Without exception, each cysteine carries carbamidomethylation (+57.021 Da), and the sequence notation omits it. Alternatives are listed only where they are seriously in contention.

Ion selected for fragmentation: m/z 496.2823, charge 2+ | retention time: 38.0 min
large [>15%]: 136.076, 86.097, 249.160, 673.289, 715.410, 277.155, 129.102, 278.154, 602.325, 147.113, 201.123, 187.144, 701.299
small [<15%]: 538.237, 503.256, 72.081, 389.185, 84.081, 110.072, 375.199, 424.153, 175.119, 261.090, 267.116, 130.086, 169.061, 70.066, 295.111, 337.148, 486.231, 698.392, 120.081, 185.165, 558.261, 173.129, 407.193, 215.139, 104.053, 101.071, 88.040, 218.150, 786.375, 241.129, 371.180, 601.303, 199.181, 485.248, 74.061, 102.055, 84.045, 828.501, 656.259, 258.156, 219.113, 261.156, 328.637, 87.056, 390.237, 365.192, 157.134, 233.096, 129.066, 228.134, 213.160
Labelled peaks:
147.113,y1
261.156,y3
375.199,y4
503.256,y5
602.325,y6
715.410,y7
828.501,y8
277.155,b2
390.237,b3
129.102,y1-18
130.086,y1-17
486.231,y5-17
249.160,a2
185.165,int. LV-28
213.160,int. LV
228.134,int. VQ
72.081,imm V
84.045,imm Q-17
84.081,imm K-17
86.097,imm L/I
87.056,imm N
101.071,imm Q
136.076,imm Y
Plausible peptides:
1. YLLVQNGGK [0.99]
Calculated monoisotopic mass: 990.5498 Da | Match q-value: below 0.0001
Further peaks fit a co-eluting peptide: TREGNDLYMEMK, charge 3, m/z 496.23; its peaks: b2 258.156, y2 278.154, y3 407.193, y4 538.237, b5 558.261, b6 673.289, y5 701.299, b7 786.375

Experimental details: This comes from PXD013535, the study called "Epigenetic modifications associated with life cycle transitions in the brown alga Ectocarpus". Taxon: Ectocarpus siliculosus. The proteins underwent trypsin digestion. Recorded with HCD fragmentation (instrument: Q Exactive HF-X).